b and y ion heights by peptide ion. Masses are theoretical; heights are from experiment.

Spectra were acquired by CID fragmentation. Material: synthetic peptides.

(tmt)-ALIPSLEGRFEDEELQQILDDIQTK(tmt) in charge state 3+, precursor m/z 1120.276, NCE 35
376.276	39	y1
414.291	63	b2
417.250	5	y5++
477.323	12	y2
527.375	100	b3
531.306	5	y7++
583.858	27	b9++
587.848	7	y8++
605.382	10	y3
651.877	5	y9++
657.393	5	b10++
711.460	20	b5
715.906	5	y10++
718.466	59	y4
721.914	29	b11++
772.448	17	y11++
779.427	90	b12++
824.544	5	b6
833.493	85	y5
836.970	7	y12++
901.491	17	y13++
908.470	37	b14++
948.520	76	y6
953.587	20	b7
959.004	29	y14++
965.012	7	b15++
1010.608	15	b8
1029.041	29	b16++
1061.604	63	y7
1093.071	98	b17++
1097.060	44	y16++
1149.613	46	b18++
1166.709	12	b9
1174.688	15	y8
1175.110	12	y17++
1203.621	39	y18++
1206.155	17	b19++
1263.668	100	b20++
1302.747	17	y9
1321.182	95	b21++
1324.684	15	y20++
1368.200	12	y21++
1377.724	22	b22++
1416.727	85	y22++
1430.805	15	y10
1441.753	63	b23++
1473.269	29	y23++
1492.277	17	b24++
1529.811	37	y24++
1543.889	17	y11
1557.847	39	b12
1672.932	15	y12
1686.890	5	b13
1801.974	29	y13
1917.001	10	y14

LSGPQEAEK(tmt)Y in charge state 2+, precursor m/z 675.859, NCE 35
355.198	5	b4
483.256	11	b5
498.764	6	y6++
539.339	56	y2
547.290	63	y7++
575.801	64	y8++
585.322	100	b9++
612.299	15	b6
619.317	22	y9++
668.382	44	y3
683.336	5	b7
739.419	79	y4
812.378	10	b8
868.461	37	y5
996.520	5	y6
1093.573	2	y7
1150.594	4	y8

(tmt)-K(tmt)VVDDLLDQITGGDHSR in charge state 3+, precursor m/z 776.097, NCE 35
262.151	2	y2
343.752	6	b2++
485.739	2	y9++
514.237	4	y4
587.428	6	b1
599.794	2	y11++
628.280	33	y6
656.336	2	y12++
686.497	4	b2
713.850	2	y13++
729.327	100	y7
785.565	10	b3
799.482	29	b10++
842.411	31	y8
850.006	17	b11++
870.432	2	y16++
878.516	8	b12++
900.592	10	b4
907.027	6	b13++
964.541	29	b14++
970.470	29	y9
1015.619	10	b5
1033.070	10	b15++
1076.586	12	b16++
1085.497	46	y10
1128.703	6	b6
1198.581	8	y11
1241.787	6	b7
1311.665	15	y12
1356.814	8	b8
1426.692	10	y13

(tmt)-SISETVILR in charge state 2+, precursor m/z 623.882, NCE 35
175.119	4	y1
288.203	7	y2
301.205	2	y5++
317.202	21	b1
365.727	9	y6++
401.287	5	y3
409.243	3	y7++
430.286	41	b2
500.355	7	y4
517.318	15	b3
601.403	100	y5
646.361	36	b4
730.446	12	y6
747.409	35	b5
817.478	44	y7
846.477	71	b6
930.562	28	y8
959.561	71	b7
1072.645	47	b8

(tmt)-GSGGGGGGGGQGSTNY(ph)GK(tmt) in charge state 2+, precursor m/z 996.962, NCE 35
374.224	4	b2
376.276	6	y1
431.245	4	b3
433.297	9	y2
488.267	5	b4
545.288	5	b5
602.310	9	b6
659.331	7	b7
676.327	6	y3
716.352	10	b8
773.374	15	b9
781.844	2	y15++
790.370	9	y4
810.354	1	y16++
830.395	12	b10
853.870	1	y17++
891.417	12	y5
958.454	37	b11
978.450	100	y6
1015.475	9	b12
1035.471	15	y7
1102.507	7	b13
1203.555	4	b14
1220.551	6	y9
1277.573	3	y10
1317.598	7	b15
1334.594	5	y11
1391.615	5	y12
1448.637	4	y13
1505.658	5	y14
1560.628	6	b16
1562.680	3	y15
1617.649	4	b17
1619.701	2	y16
1706.733	2	y17

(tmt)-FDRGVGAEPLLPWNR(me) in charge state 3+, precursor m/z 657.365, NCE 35
189.135	2	y1
293.658	3	y4++
303.178	2	y2
324.687	7	b3++
350.200	4	y5++
353.198	2	b4++
377.239	6	b1
402.732	2	b5++
431.243	7	b6++
455.269	3	y7++
466.761	13	b7++
489.257	13	y3
492.266	45	b2
519.790	3	y8++
531.282	100	b8++
555.309	5	y9++
579.809	17	b9++
583.819	3	y10++
586.310	51	y4
633.354	10	y11++
636.351	40	b10++
648.367	6	b3
692.893	57	b11++
699.394	19	y5
705.388	2	b4
739.915	55	y13++
741.419	24	b12++
797.428	21	y14++
804.457	3	b5
812.478	8	y6
834.459	11	b13++
861.478	3	b6
891.480	24	b14++
909.531	80	y7
932.515	1	b7
1038.573	3	y8
1061.558	6	b8
1109.610	2	y9
1158.610	3	b9
1166.632	1	y10
1271.695	2	b10
1322.722	3	y12
1384.779	5	b11

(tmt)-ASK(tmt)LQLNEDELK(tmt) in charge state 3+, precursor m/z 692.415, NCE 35
301.207	4	b1
373.252	8	b3++
376.276	19	y1
388.239	2	b2
429.794	10	b4++
488.761	1	y6++
489.360	23	y2
493.824	61	b5++
550.366	29	b6++
607.387	44	b7++
609.332	1	y8++
618.402	45	y3
671.908	22	b8++
729.422	100	b9++
733.429	24	y4
745.497	2	b3
793.943	44	b10++
844.503	13	y10++
850.485	19	b11++
858.581	4	b4
862.472	13	y5
888.019	19	y11++
976.515	21	y6
986.640	5	b5
1089.599	11	y7
1099.724	2	b6
1213.767	1	b7
1217.657	3	y8
1330.742	3	y9
1342.809	1	b8
1457.836	2	b9

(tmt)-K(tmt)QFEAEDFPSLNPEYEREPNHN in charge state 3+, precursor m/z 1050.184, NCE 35
358.247	1	b2++
431.781	2	b3++
481.215	4	y4
496.302	13	b4++
531.821	7	b5++
587.428	6	b1
596.342	11	b6++
610.258	1	y5
642.784	6	y10++
653.856	100	b7++
699.805	5	y11++
715.487	4	b2
727.390	37	b8++
756.347	3	y12++
766.359	11	y6
775.916	14	b9++
799.863	2	y13++
819.432	14	b10++
848.390	13	y14++
862.555	8	b3
875.974	12	b11++
895.402	7	y7
921.924	29	y15++
932.996	53	b12++
979.437	6	y16++
981.522	3	b13++
991.598	29	b4
1058.465	6	y8
1062.635	5	b5
1079.477	4	y18++
1127.575	6	b15++
1143.999	1	y19++
1187.508	4	y9
1191.677	17	b6
1217.533	1	y20++
1270.147	9	b17++
1284.560	43	y10
1306.704	63	b7
1334.668	42	b18++
1383.195	5	b19++
1398.603	15	y11
1440.216	24	b20++
1453.773	31	b8
1511.687	2	y12
1598.719	3	y13
1637.858	2	b10
1695.772	9	y14
1750.942	3	b11
1842.841	6	y15
1864.984	6	b12

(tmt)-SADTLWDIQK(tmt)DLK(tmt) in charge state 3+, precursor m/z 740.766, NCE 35
317.202	3	b1
376.276	10	y1
388.239	2	b2
481.326	6	y4++
489.360	38	y2
503.266	30	b3
545.355	6	y5++
601.897	100	y6++
604.314	13	b4
659.411	12	y7++
717.398	12	b5
752.450	8	y8++
808.992	13	y9++
859.516	46	y10++
866.470	69	b11++
903.477	5	b6
917.030	6	y11++
923.012	12	b12++
952.548	7	y12++
961.645	4	y4
1018.504	41	b7
1089.703	3	y5
1131.588	3	b8
1202.787	1	y6
1259.647	2	b9
1317.814	1	y7
1503.894	1	y8

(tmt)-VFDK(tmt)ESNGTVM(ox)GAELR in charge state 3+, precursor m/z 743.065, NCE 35
288.203	60	y2
539.321	40	b5++
591.334	100	b3
818.930	100	y13++
970.495	60	b14++